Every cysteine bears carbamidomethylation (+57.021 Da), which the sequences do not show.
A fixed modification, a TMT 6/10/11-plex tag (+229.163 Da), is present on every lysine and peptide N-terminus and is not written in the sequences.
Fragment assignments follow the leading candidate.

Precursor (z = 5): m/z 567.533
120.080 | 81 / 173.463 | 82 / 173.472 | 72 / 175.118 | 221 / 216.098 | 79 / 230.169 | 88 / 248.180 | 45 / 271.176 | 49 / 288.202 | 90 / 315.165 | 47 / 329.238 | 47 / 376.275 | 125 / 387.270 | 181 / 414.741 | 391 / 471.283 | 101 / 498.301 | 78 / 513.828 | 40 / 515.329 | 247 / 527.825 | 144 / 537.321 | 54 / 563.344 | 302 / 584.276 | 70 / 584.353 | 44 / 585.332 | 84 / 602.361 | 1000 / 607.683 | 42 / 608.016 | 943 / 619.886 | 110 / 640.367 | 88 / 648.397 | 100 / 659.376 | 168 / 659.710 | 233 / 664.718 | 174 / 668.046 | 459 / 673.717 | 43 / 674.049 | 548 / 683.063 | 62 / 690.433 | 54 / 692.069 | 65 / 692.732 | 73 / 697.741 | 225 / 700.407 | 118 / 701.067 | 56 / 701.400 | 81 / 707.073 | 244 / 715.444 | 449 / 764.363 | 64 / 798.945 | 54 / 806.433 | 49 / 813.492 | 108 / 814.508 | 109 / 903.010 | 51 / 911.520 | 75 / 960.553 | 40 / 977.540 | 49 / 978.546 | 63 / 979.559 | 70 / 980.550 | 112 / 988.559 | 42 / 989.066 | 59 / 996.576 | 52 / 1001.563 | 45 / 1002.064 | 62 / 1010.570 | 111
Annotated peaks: 175.12 [y_1+ +R], 288.20 [y_2+ +I], 387.27 [y_3+ +V], 515.33 [y_4+ +Q], 602.36 [y_5+ +S], 715.44 [y_6+ +I], 814.51 [y_7+ +V], 329.24 [b_1+ +V], 414.74 [b_5++], 471.28 [b_6++ +I], 527.83 [b_7++ +L], 563.34 [b_8++ +A], 619.89 [b_9++ +L], 648.40 [b_10++ +G], 537.32 [b_13+++ +ASR], 911.52 [b_15++ +PD], 608.02 [b_15+++], 640.37 [b_16+++ +P], 1010.57 [b_17++ +T], 674.05 [b_17+++], 707.07 [b_18+++ +V], 271.18 [y_2-NH3+], 498.30 [y_4-NH3+], 584.35 [y_5-H2O+], 585.33 [y_5-NH3+], 903.01 [b_15-NH3++], 1001.56 [b_17-H2O++], 1002.06 [b_17-NH3++], 216.10 [int(SQ)], 315.17 [int(SQV)], 230.17 [whole tag]
Top hit: VLRDDILALGASRPDPTVISQVIR
How sure: 0.99
Modified residues: only the fixed ones
Calculated mass: 2832.6388 Da
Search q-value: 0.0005
Protein match: Uncharacterized protein (CTHT_0000280, G0RXT1)
Location: 116-139
Taxon: Chaetomium thermophilum
Neutral mass: 2832.629 Da
Likely co-fragmented peptide: VIEELFR (2+, m/z 567.84): 700.41 [b_4+], 806.43 [y_6+], 813.49 [b_5+], 960.55 [b_6+]

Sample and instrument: The sample was obtained from Thermochaetoides thermophila. Recorded for this sample: strain: CGMCC 3.17990; material: mycelium; medium: CCM medium; time: 3 days growth; temperature: 30, 50 and 55 °C mixed in one TMT set; fraction: 6. Digestion protease: trypsin. The instrument was Q Exactive Plus, and the fragmentation method was HCD.